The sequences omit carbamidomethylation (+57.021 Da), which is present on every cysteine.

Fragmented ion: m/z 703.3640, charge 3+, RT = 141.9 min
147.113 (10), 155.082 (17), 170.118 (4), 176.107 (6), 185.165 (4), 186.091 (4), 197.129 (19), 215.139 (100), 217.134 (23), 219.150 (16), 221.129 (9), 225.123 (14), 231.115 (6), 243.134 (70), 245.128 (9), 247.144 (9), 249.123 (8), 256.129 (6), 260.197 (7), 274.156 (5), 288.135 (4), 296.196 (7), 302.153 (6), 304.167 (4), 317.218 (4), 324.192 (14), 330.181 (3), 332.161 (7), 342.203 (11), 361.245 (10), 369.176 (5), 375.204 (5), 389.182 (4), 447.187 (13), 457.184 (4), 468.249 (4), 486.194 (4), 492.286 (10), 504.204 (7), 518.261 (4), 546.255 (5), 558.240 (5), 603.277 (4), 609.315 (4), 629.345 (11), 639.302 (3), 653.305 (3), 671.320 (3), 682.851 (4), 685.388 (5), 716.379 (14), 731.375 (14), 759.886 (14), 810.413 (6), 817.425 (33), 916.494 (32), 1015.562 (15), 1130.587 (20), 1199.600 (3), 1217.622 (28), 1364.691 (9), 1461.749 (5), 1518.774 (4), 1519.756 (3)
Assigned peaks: [(147.113, "y_1 +K"), (260.197, "y_2 +L"), (361.245, "y_3 +T"), (492.286, "y_4 +M"), (629.345, "y_5 +H"), (716.379, "y_6 +S"), (817.425, "y_7 +T"), (916.494, "y_8 +V"), (1015.562, "y_9 +V"), (1130.587, "y_10 +D"), (1217.622, "y_11 +S"), (609.315, "y_11^2"), (1364.691, "y_12 +F"), (682.851, "y_12^2"), (1461.749, "y_13 +P"), (731.375, "y_13^2"), (1518.774, "y_14 +G"), (759.886, "y_14^2"), (810.413, "y_15^2 +T"), (243.134, "b_2 +EL"), (342.203, "b_3 +V"), (1199.600, "y_11-H2O"), (225.123, "b_2-H2O"), (324.192, "b_3-H2O"), (215.139, "a_2"), (155.082, "GP internal"), (217.134, "PF-CO internal"), (219.150, "VF-CO internal"), (221.129, "FT-CO internal"), (231.115, "FT-H2O internal"), (245.128, "PF internal"), (247.144, "VF internal"), (249.123, "FT internal"), (256.129, "TGP internal"), (302.153, "GPF internal"), (332.161, "PFS internal"), (389.182, "GPFS internal"), (447.187, "PFSD internal"), (457.184, "TSHM internal"), (546.255, "PFSDV internal")]
Leading candidate: ELVFTGPFSDVVTSHMTLK
Probability: 0.99
Competing matches: nothing close
Mods: none; Precursor mass error: +2.0 ppm; Matched intensity: 83%; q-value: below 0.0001; Protein: Major sperm protein (vpr-1, O44782); Residues: 15-33; Measured neutral mass: 2107.070 Da

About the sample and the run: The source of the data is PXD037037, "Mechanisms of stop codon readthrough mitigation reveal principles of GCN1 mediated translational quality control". Species in the dataset: Caenorhabditis elegans and Homo sapiens. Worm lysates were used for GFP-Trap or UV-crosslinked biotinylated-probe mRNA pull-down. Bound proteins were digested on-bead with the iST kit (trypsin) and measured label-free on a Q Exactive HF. Enzymatic digestion was performed using trypsin. Run on Q Exactive HF, fragmented with HCD.